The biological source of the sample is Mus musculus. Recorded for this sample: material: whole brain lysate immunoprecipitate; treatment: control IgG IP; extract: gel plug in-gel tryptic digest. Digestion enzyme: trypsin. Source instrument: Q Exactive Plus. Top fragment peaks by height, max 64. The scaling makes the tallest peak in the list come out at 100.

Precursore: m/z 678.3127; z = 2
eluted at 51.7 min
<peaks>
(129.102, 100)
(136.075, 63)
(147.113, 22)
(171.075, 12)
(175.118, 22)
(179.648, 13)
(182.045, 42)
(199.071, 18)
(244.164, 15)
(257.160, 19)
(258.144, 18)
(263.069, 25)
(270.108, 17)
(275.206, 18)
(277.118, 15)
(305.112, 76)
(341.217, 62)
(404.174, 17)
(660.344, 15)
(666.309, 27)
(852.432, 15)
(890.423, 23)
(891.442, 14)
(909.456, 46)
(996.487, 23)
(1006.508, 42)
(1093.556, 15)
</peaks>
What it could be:
- DM(+15.99)SPPEGDVAPPK, 0.99
Mods: oxidation on M2
Elemental formula: C57H90N14O22S
Mass error: +2.5 ppm
Matched intensity: 45%
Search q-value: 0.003
Protein's organism: Mus musculus
Interpreted peaks:
<peaks>
(129.102, 100) y1-H2O
(136.075, 63) unknown
(147.113, 22) y1
(171.075, 12) unknown
(175.118, 22) unknown
(179.648, 13) unknown
(182.045, 42) unknown
(199.071, 18) b2-CH4SO
(244.164, 15) y2
(257.160, 19) unknown
(258.144, 18) unknown
(263.069, 25) b2
(270.108, 17) unknown
(275.206, 18) unknown
(277.118, 15) unknown
(305.112, 76) unknown
(341.217, 62) y3
(404.174, 17) unknown
(660.344, 15) unknown
(666.309, 27) unknown
(852.432, 15) unknown
(890.423, 23) unknown
(891.442, 14) y9-H2O
(909.456, 46) y9
(996.487, 23) unknown
(1006.508, 42) y10
(1093.556, 15) y11
</peaks>